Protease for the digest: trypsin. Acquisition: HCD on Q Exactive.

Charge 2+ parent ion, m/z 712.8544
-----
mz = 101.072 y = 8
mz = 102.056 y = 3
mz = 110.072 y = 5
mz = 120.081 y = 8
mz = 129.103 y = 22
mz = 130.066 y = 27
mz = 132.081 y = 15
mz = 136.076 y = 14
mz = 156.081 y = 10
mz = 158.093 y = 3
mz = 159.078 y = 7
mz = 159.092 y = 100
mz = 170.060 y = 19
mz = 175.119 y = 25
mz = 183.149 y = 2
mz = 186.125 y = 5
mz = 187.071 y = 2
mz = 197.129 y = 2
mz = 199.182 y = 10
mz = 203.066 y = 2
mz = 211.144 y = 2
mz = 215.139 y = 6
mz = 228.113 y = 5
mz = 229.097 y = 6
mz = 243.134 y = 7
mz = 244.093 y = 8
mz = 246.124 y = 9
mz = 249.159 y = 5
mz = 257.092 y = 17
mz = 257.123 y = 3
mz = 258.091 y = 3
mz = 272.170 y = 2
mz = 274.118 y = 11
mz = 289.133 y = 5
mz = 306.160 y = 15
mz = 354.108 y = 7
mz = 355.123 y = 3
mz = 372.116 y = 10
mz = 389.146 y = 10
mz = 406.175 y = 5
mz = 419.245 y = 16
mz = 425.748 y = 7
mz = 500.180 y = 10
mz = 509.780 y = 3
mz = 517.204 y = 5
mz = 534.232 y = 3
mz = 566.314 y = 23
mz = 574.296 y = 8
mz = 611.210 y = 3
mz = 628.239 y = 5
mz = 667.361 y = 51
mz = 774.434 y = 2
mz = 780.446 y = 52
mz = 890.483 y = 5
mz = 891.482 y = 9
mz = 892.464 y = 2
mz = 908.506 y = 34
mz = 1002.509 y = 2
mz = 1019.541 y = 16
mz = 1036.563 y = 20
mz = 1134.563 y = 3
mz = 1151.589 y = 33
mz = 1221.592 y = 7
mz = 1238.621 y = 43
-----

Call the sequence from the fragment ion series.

The 2+ precursor ion, m/z 712.8544, has neutral mass 1423.694 Da.

y fragments, read from the C-terminus, starting with one water and one proton (19.018):
y1 175.119: +156.101 = R
y2 306.160: +131.041 = M
y3 419.245: +113.085 = L/I
y4 566.314: +147.069 = F
y5 667.361: +101.047 = T
y6 780.446: +113.085 = L/I
y7 908.506: +128.060 = Q
y8 1036.563: +128.057 = Q
y9 1151.589: +115.026 = D
y10 1238.621: +87.032 = S
MH+ exceeds the last y ion by 186.08, corresponding to W

Series: b; read from: N-terminus; start: a proton (1.007):
b2 274.118: +273.111 = possibly C(+57.02) + L/I, or S + W (order not shown)
b3 389.146: +115.028 = D
b4 517.204: +128.058 = Q

Peptide: WSDQQLTFLMR | calculated mass: 1423.692 Da. Caveat: nothing in these steps tells L from I.

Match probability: 99%
Assignments: 175.119 -> y1, 306.160 -> y2, 419.245 -> y3, 566.314 -> y4, 667.361 -> y5, 780.446 -> y6, 908.506 -> y7, 1036.563 -> y8, 1151.589 -> y9, 1238.621 -> y10, 274.118 -> b2, 389.146 -> b3, 517.204 -> b4, 158.093 -> y1-NH3, 289.133 -> y2-NH3, 891.482 -> y7-NH3, 1019.541 -> y8-NH3, 509.780 -> y8-H2O++, 1134.563 -> y9-NH3, 1221.592 -> y10-NH3, 500.180 -> b4-NH3, 628.239 -> b5-NH3, 246.124 -> a2, 197.129 -> internal-LT-H2O, 203.066 -> internal-SD, 215.139 -> internal-LT, 244.093 -> internal-DQ, 257.123 -> internal-QQ, 101.072 -> Imm-Q, 120.081 -> Imm-F, 159.092 -> Imm-W